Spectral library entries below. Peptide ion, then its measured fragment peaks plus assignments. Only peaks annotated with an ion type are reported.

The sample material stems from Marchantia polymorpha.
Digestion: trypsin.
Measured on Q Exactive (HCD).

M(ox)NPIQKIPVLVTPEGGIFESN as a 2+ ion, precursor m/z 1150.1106
<peaks>
120.081 : 31 imm(F)
133.061 : 18 y(1)+
220.094 : 35 y(2)+
262.086 : 20 b(2)+
284.125 : 21 int(PEG)
339.202 : 14 int(PIQ)
341.146 : 23 int(PEGG)
364.149 : 14 int(FES)
444.230 : 12 a(4)+
454.226 : 21 int(PEGGI)
467.299 : 22 int(PIQK)
472.222 : 20 b(4)+
478.194 : 12 y(4)-H2O+
496.205 : 25 y(4)+
600.274 : 16 b(5)+
777.457 : 22 b(7)-CH4SO+
841.460 : 100 b(7)+
931.427 : 14 y(9)-H2O+
949.425 : 93 y(9)+
1037.577 : 24 b(9)+
1050.482 : 45 y(10)+
1249.717 : 15 b(11)+
1350.774 : 17 b(12)+
1458.752 : 14 y(14)+
</peaks>
Conf.: strong

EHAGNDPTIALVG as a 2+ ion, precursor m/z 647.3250
<peaks>
102.055 : 8 a(1)+
110.072 : 6 imm(H)
157.134 : 11 int(IA-CO)
175.108 : 57 y(2)+
185.129 : 18 int(IA)
185.166 : 21 int(LV-CO)
213.160 : 21 int(LV)
249.099 : 8 b(2)-H2O+
267.109 : 13 b(2)+
284.197 : 8 int(ALV)
288.194 : 7 y(3)+
338.148 : 11 b(3)+
402.668 : 26 b(8)-H2O++
411.671 : 9 b(8)++
459.210 : 99 b(9)-H2O++
468.217 : 42 b(9)++
494.728 : 13 b(10)-H2O++
503.736 : 48 b(10)++
606.225 : 16 b(6)-H2O+
624.240 : 29 b(6)+
804.328 : 46 b(8)-H2O+
805.320 : 18 b(8)-NH3+
822.342 : 51 b(8)+
907.432 : 5 a(9)+
917.405 : 13 b(9)-H2O+
935.427 : 28 b(9)+
1006.463 : 100 b(10)+
1119.544 : 46 b(11)+
</peaks>
Conf.: very strong